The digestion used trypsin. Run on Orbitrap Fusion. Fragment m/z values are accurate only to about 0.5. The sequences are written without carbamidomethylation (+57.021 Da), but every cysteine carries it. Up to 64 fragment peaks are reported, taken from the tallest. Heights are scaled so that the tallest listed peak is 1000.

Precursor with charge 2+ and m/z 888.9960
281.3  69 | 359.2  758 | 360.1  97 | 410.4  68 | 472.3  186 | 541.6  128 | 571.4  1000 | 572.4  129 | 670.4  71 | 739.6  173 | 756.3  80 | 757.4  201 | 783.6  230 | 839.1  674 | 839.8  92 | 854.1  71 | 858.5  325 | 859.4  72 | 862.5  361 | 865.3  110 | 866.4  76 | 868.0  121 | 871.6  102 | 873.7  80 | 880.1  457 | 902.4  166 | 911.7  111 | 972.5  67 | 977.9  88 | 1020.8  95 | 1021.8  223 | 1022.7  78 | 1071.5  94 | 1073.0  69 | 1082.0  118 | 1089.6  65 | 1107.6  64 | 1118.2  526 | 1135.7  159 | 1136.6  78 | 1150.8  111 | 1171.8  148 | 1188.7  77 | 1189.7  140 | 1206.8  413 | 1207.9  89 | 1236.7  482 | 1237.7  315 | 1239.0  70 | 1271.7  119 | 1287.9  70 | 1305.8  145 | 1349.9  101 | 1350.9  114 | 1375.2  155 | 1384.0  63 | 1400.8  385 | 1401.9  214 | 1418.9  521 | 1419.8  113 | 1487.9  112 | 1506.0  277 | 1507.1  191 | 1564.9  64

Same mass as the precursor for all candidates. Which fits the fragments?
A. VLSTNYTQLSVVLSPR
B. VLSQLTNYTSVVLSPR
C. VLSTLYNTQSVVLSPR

VLSQLTNYTSVVLSPR, option B.

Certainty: 0.99
Fragment annotation: 359.2 -> y3 | 360.1 -> y3+i | 410.4 -> b4-H2O | 472.3 -> y4 | 541.6 -> b5 | 571.4 -> y5 | 572.4 -> y5+i | 670.4 -> y6 | 839.8 -> y15^2 | 858.5 -> y8 | 859.4 -> y8+i | 880.1 -> precursor-H2O^2 | 1021.8 -> y9 | 1022.7 -> y9+i | 1089.6 -> b10-H2O | 1107.6 -> b10 | 1135.7 -> y10 | 1136.6 -> y10+i | 1188.7 -> b11-H2O | 1189.7 -> b11-NH3 | 1206.8 -> b11 | 1207.9 -> b11+i | 1236.7 -> y11 | 1237.7 -> y11+i | 1287.9 -> b12-H2O | 1305.8 -> b12 | 1349.9 -> y12 | 1400.8 -> b13-H2O | 1418.9 -> b13 | 1419.8 -> b13+i | 1487.9 -> b14-H2O | 1506.0 -> b14 | 1507.1 -> b14+i | 1564.9 -> y14